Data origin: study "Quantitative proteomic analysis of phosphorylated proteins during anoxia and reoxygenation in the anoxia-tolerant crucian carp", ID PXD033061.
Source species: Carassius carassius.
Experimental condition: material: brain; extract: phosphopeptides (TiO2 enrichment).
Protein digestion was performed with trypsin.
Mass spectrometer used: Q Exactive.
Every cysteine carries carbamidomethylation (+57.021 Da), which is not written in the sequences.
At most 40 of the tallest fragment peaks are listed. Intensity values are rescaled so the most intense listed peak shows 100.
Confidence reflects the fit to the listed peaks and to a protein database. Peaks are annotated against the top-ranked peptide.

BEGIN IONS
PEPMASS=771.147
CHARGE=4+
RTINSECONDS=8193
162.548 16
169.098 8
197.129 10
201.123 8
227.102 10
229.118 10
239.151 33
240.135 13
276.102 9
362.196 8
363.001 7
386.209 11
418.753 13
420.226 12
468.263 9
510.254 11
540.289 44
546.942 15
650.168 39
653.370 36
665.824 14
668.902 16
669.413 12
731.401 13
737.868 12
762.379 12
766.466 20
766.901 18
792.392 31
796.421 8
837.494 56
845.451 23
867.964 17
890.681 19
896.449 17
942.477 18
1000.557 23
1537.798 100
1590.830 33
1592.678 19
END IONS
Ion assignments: 540.289 y4 | 653.370 y5 | 837.494 y7 | 1000.557 y8 | 731.401 y12^2 | 1590.830 y13 | 845.451 y14^2 | 942.477 y23^3 | 420.226 b3 | 239.151 b2-18 | 240.135 b2-17 | 737.868 b12-17^2 | 201.123 internal-VE-28 | 229.118 internal-VE
Best match: QKYPDKEFDQLVELANYYALLHQQK, probability 90%
Molecular formula: C142H213N35O42; Theoretical neutral mass: 3080.5607 Da; Backbone bonds with an ion: 9 of 24; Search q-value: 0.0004; Precursor neutral mass: 3080.559 Da; Order taken from the database: Q1-K2, P4-L11, L14-Y17, A19-L20, H22-K25